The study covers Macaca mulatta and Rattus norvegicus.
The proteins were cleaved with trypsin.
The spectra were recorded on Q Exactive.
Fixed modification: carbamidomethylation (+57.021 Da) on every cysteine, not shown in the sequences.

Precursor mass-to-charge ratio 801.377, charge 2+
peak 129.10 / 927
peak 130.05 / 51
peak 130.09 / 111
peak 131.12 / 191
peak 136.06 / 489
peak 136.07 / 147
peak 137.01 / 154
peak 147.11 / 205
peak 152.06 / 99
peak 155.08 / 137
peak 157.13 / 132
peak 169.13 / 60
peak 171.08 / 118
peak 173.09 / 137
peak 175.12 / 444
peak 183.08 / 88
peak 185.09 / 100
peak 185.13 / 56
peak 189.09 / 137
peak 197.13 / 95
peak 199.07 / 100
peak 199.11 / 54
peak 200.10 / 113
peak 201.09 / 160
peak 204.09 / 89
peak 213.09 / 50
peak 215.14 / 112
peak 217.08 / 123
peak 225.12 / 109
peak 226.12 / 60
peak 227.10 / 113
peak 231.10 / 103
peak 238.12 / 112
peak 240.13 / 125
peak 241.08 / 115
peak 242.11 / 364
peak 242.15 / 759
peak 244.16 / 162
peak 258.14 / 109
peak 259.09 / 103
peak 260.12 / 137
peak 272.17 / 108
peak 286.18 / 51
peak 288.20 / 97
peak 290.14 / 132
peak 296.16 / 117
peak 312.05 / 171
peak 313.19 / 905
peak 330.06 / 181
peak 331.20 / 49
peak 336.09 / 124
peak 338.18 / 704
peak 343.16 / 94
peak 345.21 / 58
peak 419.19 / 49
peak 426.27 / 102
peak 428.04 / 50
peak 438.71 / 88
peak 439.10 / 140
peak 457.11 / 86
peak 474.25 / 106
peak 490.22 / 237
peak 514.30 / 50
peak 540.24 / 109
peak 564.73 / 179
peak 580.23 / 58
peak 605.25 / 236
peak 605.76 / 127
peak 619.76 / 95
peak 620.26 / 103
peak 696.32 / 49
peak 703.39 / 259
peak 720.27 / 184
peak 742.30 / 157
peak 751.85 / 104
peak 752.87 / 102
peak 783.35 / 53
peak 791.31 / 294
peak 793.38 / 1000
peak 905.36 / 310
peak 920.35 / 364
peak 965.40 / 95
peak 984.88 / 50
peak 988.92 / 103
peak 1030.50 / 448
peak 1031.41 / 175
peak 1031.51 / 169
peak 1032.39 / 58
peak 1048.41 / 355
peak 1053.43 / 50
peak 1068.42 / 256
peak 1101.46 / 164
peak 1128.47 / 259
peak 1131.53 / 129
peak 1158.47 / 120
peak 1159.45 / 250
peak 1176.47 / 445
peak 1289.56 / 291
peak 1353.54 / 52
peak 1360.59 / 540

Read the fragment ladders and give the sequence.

Precursor: m/z 801.377; charge: 2+; neutral mass: 1600.739 Da.

The y-ion series, read from the C-terminus, with a start of 19.018 (water plus a proton):
y1 175.12: +156.10 = R
y2 290.14: +115.02 = D
y3 419.19: +129.05 = E
y4 490.22: +71.03 = A
y5 605.25: +115.03 = D
y6 720.27: +115.02 = D
y7 791.31: +71.04 = A
y8 920.35: +129.04 = possibly E
y9 1048.41: +128.06 = Q
y10 1176.47: +128.06 = Q
y11 1289.56: +113.09 = L/I
y12 1360.59: +71.03 = A
Beyond the last y ion, up to the whole peptide (MH+): 241.16 = maybe L/I + Q; order not shown

b series, reading in from the N-terminus, initial value a proton (1.007):
b2 242.15: +241.14 = maybe L/I + Q; order not shown
b3 313.19: +71.04 = A
b4 426.27: +113.08 = L/I

So far the sequence reads <gap 241.14>ALQQ<gap 129.04>ADDAEDR, with masses in place of the unread parts. L = Leu or Ile.

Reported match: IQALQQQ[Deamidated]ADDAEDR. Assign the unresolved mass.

241.14: IQ, 241.143 by calculation
129.04: Q[Deamidated], 129.043 by calculation
Total: 1600.733 Da calculated, 1600.739 Da from the precursor.

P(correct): 0.98
Peak labels: {"y1": 175.12, "b2-17": 225.12, "b2": 242.15, "y2": 290.14, "b3-17": 296.16, "b3": 313.19, "y3": 419.19, "b4": 426.27, "y4": 490.22, "y10-17^2": 580.23, "y5": 605.25, "y6": 720.27, "y7": 791.31, "y8": 920.35, "y9": 1048.41, "y10-18": 1158.47, "y10-17": 1159.45, "y10": 1176.47, "y11": 1289.56, "y12": 1360.59}